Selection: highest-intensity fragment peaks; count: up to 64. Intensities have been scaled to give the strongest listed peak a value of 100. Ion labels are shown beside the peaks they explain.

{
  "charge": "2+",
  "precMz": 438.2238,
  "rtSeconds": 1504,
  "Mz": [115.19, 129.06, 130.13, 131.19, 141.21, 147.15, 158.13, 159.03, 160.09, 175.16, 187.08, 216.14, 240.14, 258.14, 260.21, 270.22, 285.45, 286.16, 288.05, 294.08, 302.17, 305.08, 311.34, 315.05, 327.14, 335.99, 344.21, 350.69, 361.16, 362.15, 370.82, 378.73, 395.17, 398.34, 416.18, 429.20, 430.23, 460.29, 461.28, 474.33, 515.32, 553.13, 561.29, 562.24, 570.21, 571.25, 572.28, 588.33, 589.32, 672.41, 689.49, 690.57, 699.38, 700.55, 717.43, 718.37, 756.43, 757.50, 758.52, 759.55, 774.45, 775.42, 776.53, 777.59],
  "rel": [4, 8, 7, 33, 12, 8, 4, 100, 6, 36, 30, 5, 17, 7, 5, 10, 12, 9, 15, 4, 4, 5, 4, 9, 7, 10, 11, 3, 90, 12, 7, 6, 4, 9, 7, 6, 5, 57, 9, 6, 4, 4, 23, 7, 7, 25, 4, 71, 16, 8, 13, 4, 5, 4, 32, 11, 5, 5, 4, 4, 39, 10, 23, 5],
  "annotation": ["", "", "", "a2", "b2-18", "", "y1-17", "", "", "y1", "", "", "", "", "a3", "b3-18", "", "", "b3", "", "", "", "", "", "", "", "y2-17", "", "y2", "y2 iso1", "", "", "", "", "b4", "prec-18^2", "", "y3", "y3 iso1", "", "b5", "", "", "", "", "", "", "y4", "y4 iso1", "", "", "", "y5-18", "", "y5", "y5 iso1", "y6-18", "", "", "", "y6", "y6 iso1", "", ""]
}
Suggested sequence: TGEQVWR
Probability: 99%
Modifications: none; Molecular formula: C38H58N12O12; Calculated mass: 874.4297 Da; Explained intensity: 53%; Backbone bonds with an ion: 6 of 6

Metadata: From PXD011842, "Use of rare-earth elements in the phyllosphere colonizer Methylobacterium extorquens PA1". The sample is from Methylorubrum extorquens PA1. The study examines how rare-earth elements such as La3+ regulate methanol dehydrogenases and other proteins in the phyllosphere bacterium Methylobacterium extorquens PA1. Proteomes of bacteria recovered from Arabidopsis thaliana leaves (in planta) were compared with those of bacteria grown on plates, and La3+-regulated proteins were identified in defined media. Sample conditions: strain: PA1; material: bacterial cells. Proteolysis: trypsin. The mass spectrometer used was Orbitrap Fusion, with HCD as the fragmentation method. The fragment scans are low resolution (about ±0.5 m/z).